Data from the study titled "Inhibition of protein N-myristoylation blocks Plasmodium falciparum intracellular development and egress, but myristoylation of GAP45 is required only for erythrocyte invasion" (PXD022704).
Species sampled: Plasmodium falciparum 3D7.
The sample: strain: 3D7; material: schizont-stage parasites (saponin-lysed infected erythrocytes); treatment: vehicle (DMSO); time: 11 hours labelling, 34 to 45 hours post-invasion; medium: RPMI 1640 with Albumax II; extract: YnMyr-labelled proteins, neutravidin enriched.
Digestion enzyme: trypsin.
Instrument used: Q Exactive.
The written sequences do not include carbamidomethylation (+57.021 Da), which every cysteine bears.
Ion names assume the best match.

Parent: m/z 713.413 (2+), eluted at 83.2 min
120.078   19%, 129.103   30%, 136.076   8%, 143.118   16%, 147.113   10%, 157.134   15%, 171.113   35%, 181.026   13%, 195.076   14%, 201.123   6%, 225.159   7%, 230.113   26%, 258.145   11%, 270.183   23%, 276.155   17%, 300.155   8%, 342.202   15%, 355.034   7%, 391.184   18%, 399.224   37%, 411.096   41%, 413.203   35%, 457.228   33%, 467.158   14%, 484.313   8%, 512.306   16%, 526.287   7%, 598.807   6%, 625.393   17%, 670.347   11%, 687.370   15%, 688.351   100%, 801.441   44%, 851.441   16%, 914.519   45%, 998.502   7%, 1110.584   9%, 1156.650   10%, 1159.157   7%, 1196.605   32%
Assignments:
* 129.103 = y1-H2O
* 143.118 = a2
* 147.113 = y1
* 171.113 = b2
* 201.123 = internal SL
* 258.145 = y2-H2O
* 270.183 = b3
* 276.155 = y2
* 342.202 = internal IVE
* 391.184 = y3
* 399.224 = b4
* 413.203 = internal PSLN[Deamidated]
* 484.313 = a5
* 512.306 = b5
* 625.393 = b6
* 670.347 = y6-H2O
* 688.351 = y6
* 801.441 = y7
* 914.519 = y8
* 1156.650 = y10
Putative peptide: GIVEIIIPSLN[Deamidated]EK - almost certain, 99%
Source protein: Merozoite surface protein P12 (PF12, C6KSX0)
Measured neutral mass: 1424.811 Da
Stretches of unproven order: G1-I2, P8-L10